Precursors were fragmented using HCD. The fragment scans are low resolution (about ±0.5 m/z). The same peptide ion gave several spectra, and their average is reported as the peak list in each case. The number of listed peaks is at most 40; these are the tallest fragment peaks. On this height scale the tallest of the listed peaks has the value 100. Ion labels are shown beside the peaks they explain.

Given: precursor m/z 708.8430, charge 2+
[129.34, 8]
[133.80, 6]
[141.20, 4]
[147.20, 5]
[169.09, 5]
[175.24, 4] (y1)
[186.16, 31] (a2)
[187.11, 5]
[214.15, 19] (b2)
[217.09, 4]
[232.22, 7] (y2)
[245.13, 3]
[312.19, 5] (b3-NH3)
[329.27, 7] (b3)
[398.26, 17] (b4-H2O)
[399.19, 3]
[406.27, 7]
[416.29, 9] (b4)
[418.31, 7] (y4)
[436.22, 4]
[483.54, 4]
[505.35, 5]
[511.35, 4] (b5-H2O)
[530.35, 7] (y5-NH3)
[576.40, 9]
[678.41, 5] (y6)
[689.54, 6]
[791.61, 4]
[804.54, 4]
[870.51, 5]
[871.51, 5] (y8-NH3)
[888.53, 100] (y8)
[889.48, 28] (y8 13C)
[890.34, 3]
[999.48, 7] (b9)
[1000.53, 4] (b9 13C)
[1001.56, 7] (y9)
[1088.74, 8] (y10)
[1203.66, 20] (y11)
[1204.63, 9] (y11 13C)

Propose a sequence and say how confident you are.
NVDSIPLMEGEGR
Probability correct: 99%